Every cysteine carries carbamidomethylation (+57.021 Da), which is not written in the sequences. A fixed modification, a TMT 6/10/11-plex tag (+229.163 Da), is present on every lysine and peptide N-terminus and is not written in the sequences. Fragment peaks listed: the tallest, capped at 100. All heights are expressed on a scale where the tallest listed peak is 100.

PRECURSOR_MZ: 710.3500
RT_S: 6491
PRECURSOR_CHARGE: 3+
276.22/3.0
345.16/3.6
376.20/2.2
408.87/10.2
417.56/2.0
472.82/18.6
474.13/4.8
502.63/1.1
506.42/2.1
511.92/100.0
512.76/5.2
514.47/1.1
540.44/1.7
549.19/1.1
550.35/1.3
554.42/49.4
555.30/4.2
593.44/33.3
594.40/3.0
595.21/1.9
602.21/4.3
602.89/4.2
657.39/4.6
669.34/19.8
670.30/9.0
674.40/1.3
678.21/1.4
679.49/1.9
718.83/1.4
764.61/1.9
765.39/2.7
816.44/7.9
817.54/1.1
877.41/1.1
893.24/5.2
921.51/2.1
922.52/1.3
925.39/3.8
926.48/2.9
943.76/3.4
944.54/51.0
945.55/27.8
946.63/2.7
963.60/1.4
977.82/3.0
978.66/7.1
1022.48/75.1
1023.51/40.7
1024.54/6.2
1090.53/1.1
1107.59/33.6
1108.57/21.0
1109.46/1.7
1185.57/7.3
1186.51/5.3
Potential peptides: {"LYYFQYPCYQEGLR": "secure"}
Mods: only the fixed ones
Theoretical neutral mass: 2128.0291 Da
Precursor error: -0.4 ppm
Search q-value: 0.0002
Organism: Homo sapiens
Neutral mass: 2128.028 Da
Residues whose order the peaks leave open: L1-Y2, L13-R14
Explained peaks: 345.16 y3, 408.87 b4^2, 472.82 b5^2, 474.13 y4, 506.42 b2, 511.92 y8^2, 554.42 b6^2, 593.44 y9^2, 602.21 y5, 602.89 b7^2, 657.39 y10^2, 669.34 b3, 670.30 b3 M+1, 765.39 y6, 816.44 b4, 817.54 b4 M+1, 921.51 b12^2, 925.39 y7, 944.54 b5, 945.55 b5 M+1, 1022.48 y8, 1023.51 y8 M+1, 1107.59 b6, 1108.57 b6 M+1, 1185.57 y9, 1186.51 y9 M+1

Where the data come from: This one is from Homo sapiens. Sample conditions: fraction: 2. The protease here was trypsin. The mass spectrometer used was Orbitrap Fusion Lumos, with CID as the fragmentation method. MS2 resolution: low (0.5 m/z tolerance).